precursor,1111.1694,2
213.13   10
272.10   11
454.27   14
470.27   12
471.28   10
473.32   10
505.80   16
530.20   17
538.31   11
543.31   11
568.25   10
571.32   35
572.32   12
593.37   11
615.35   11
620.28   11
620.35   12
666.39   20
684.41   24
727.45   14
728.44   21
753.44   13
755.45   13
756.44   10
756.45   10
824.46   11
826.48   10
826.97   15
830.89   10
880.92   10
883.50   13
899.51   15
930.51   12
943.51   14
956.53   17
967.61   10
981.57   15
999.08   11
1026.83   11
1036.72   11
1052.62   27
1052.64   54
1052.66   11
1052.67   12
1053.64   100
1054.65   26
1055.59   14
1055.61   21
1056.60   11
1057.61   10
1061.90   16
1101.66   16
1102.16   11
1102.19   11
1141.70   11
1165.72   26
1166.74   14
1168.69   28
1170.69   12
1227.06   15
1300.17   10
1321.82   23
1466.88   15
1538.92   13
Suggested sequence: LLSGVTIASGGVLPNIQQVLLK with an M+1 precursor
Confidence in the match: 55%
Competing matches: LLSGVTIASGGVLPN[Deamidated]IQQVLLK 15%; another sequence or form 30%
Peaks accounted for, assuming the first: 728.44 -> y6, 1052.64 -> y9, 1165.72 -> y10, 1321.82 -> y12, 1053.64 -> y21++, 470.27 -> b5, 571.32 -> b6, 684.41 -> b7, 755.45 -> b8, 899.51 -> b10, 956.53 -> b11, 1168.69 -> b13, 454.27 -> y4-H2O, 666.39 -> b7-H2O, 824.46 -> b9-H2O, 543.31 -> a6, 727.45 -> a8, 1101.66 -> precursor-H2O++, 572.32 -> b6 iso1, 1166.74 -> y10 iso1

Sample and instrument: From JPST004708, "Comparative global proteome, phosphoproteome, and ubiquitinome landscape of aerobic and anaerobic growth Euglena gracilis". Sample source (organism): Euglena gracilis. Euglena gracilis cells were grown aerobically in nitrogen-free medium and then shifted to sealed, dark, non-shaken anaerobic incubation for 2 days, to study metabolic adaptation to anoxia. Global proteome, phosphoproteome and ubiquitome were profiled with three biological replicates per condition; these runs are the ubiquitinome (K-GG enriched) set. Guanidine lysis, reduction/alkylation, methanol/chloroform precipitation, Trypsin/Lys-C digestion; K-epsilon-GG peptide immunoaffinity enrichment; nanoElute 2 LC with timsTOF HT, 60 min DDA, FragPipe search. Sample conditions: strain: NIES-48; material: cells; treatment: anaerobic (sealed, dark, no shaking, 2 days); medium: nitrogen-free modified Cramer-Myers medium pH 3.5; extract: K-epsilon-GG ubiquitin remnant peptide enrichment; method: timsTOF HT, 60 min gradient, DDA. The protease here was trypsin. Fragment masses are of low resolution, good to about 0.5 m/z.